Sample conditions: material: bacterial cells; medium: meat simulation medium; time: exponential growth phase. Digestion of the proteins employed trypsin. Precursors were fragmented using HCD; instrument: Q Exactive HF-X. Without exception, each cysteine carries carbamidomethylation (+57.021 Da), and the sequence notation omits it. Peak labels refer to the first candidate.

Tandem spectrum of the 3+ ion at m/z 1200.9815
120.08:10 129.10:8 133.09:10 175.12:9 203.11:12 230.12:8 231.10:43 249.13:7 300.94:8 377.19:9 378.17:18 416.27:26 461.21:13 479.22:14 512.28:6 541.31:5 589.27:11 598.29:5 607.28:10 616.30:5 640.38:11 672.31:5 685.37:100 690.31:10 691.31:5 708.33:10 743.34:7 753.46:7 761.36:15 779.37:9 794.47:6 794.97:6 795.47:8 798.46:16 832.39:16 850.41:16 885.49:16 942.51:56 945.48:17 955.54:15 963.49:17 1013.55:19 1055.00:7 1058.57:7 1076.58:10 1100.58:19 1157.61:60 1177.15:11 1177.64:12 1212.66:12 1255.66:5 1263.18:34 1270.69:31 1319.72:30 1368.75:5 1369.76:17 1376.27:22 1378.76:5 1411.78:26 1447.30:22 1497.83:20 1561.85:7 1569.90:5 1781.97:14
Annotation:
y1 +R	175.12
y3 +LQ	416.27
y6 +PGD	685.37
y7 +L	798.46
y8 +S	885.49
y9 +G	942.51
y10 +A	1013.55
y11 +S	1100.58
y12 +G	1157.61
y13 +I	1270.69
y14 +V	1369.76
y18	1781.97
y19++ +K	955.54
y24++	1212.66
y25++ +T	1263.18
y26++ +I	1319.72
y27++ +L	1376.27
y28++ +A	1411.78
y29++ +A	1447.30
y30++ +T	1497.83
y31++ +Q	1561.85
b2 +TE	231.10
b3 +F	378.17
b4 +T	479.22
b5 +Q	607.28
b6 +T	708.33
b7 +A	779.37
b8 +A	850.41
b9 +L	963.49
b10 +I	1076.58
b11 +T	1177.64
b4-H2O	461.21
b5-H2O	589.27
b6-H2O	690.31
b6-NH3	691.31
b7-H2O	761.36
b8-H2O	832.39
b9-H2O	945.48
b10-H2O	1058.57
a2	203.11
int. TQ	230.12
int. FT	249.13
int. FTQ	377.19
int. PDSIV	512.28
immonium F	120.08
First choice: TEFTQTAALITANETVKPDSIVIGSAGSLPGDLQR, probability 0.99
Mods: none; Calculated monoisotopic mass: 3599.8683 Da; Share of listed intensity explained: 87%; Cleavages seen: 23 of 34; Protein: 3D-(3,5/4)-trihydroxycyclohexane-1,2-dione acylhydrolase (Decyclizing) (iolD, A0A1D2LCV4); Residues: 413-447; Organism: Brochothrix thermosphacta; Observed mass: 3599.923 Da; Order taken from the database: T1-E2, A12-V16, P18-I21, P30-D32, L33-Q34